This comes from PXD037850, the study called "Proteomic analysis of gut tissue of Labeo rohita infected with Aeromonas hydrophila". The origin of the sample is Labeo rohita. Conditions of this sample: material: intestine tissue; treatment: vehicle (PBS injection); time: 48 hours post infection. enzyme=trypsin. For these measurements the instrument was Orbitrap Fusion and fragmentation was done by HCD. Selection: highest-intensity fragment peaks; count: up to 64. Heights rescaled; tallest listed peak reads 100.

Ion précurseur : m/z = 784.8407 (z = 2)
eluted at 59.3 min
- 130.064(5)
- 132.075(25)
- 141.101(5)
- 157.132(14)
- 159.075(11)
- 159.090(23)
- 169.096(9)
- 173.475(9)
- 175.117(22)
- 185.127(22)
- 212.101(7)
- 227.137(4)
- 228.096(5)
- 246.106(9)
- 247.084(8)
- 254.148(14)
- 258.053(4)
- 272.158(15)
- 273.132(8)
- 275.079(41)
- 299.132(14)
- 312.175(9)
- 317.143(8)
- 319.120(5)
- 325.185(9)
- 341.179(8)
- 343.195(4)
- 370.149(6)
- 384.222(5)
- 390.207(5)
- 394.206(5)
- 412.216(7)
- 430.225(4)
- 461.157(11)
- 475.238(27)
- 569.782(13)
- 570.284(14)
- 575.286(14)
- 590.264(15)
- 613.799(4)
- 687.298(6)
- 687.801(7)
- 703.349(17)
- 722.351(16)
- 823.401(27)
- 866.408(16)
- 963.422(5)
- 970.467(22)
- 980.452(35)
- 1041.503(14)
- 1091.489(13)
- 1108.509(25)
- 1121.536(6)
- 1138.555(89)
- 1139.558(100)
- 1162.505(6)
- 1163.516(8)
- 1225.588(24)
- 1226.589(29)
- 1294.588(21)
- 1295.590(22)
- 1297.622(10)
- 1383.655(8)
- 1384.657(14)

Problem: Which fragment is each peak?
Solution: y1 at 175.117, y2 at 312.175, y3 at 475.238, y4 at 590.264, y5 at 703.349, y6 at 866.408, y7 at 980.452, y8 at 1108.509, y9 at 1294.588, b2 at 275.079, b3 at 461.157, y7-17 at 963.422, y8-17 at 1091.489, b2-17 at 258.053, a2 at 247.084, imm(W) at 159.090, y9 iso1 at 1295.590

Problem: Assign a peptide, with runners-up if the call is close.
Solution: NC[Carbamidomethyl]WQNYLDYHR, 99%